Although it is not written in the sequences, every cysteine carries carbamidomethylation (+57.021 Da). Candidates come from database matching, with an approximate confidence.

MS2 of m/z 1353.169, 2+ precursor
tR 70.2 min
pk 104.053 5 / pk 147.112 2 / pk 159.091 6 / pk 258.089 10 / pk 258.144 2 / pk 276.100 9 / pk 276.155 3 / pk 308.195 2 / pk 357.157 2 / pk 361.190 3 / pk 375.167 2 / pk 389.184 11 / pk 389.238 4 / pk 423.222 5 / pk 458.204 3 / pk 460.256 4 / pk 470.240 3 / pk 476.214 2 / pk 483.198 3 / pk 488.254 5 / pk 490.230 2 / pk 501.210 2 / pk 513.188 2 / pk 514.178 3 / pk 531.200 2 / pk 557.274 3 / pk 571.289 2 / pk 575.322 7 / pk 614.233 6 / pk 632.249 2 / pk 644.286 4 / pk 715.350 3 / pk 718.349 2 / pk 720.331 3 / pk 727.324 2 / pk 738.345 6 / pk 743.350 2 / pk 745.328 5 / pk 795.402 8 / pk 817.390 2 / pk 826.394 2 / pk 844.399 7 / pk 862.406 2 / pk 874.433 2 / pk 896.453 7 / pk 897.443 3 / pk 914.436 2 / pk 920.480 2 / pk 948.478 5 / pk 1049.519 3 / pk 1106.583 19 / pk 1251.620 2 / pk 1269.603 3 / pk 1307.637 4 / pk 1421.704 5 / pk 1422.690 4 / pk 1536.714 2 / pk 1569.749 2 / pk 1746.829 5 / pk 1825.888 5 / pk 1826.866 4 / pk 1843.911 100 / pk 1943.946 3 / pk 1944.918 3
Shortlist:
  GSMLVSWTPPLDNGGSPITGYWLEK [99%]
PTMs: none
Chemical formula: C124H185N29O37S
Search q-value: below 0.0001
Organism: Mus musculus
Order not fixed by the main ion series: G1-M3, S6-T8, P9-L11, N13-S16, P17-I18, G20-Y21
Labelled peaks:
y1 +K: 147.11
y2 +E: 276.16
y3 +L: 389.24
y4 +W: 575.32
y6 +GY: 795.40
y7 +T: 896.45
y9 +PI: 1106.58
y13: 1421.70
y14 +D: 1536.71
y17 +PPL: 1843.91
b3 +GSM: 276.10
b4 +L: 389.18
b5 +V: 488.25
b8 +SWT: 862.41
y2-18: 258.14
y17-18: 1825.89
y17-17: 1826.87
b3-18: 258.09
b5-18: 470.24
b6-18: 557.27
b7-18: 743.35
b8-18: 844.40
a4: 361.19
a5: 460.26
internal PPL: 308.20
internal SWT-18: 357.16
internal SWT: 375.17
internal PPLD: 423.22
internal PITGYW: 718.35
Imm-M: 104.05
Imm-W: 159.09

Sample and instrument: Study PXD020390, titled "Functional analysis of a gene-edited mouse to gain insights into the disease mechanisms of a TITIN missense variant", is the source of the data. The analysed material came from Mus musculus. Sample details: material: heart. The protease here was trypsin. Tandem mass spectra were obtained on Q Exactive.